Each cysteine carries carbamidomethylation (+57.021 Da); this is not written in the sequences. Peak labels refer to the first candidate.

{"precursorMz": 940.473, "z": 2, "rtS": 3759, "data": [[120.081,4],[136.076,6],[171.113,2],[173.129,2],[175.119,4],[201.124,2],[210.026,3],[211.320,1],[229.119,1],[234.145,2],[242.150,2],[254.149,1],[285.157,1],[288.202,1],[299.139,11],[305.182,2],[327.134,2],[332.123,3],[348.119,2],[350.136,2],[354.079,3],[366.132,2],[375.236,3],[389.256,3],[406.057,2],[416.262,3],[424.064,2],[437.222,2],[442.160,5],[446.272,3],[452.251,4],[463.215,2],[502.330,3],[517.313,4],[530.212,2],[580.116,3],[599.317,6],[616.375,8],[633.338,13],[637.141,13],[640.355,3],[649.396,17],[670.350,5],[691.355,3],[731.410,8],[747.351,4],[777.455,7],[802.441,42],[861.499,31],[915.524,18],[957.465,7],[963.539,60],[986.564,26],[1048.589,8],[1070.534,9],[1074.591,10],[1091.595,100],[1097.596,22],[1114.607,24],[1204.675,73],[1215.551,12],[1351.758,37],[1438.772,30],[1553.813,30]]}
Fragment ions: y1 +R 175.119; y2 +L 288.202; y3 +T 389.256; y4 +L 502.330; y5 +F 649.396; y6 +Q 777.455; y7 +W 963.539; y8 +Q 1091.595; y9 +I 1204.675; y10 +F 1351.758; y11 +S 1438.772; y12 +D 1553.813; b2 +YY 327.134; b3 +D 442.160; y8-NH3 1074.591; a2 299.139; internal-IQ 242.150; internal-DSF-H2O 332.123; internal-DSF 350.136; internal-DSFI 463.215; imm. F 120.081; imm. Y 136.076
Plausible peptides:
  YYDSFIQWQFLTLR - secure, 99%
Modified residues: none
Elemental formula: C92H126N20O23
Monoisotopic mass: 1878.9305 Da
Bonds covered: 12 of 13
From protein: leucine--tRNA ligase (PPAR00522_LOCUS6220, A0A7S0UUZ6)
Residues: 221-234
Precursor neutral mass: 1878.931 Da
Order not fixed by the main ion series: none

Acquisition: The origin of the sample is Polytomella sp. SAG 198.80. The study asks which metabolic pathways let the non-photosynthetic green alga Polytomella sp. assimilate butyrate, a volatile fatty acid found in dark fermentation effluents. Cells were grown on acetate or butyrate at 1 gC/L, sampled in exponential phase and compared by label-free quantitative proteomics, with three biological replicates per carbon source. Experimental condition: strain: SAG 198.80; material: cells; medium: HBP medium with butyrate (1 gC/L); time: exponential growth phase. Enzymatic digestion was performed using trypsin. Instrument used: Q Exactive HF.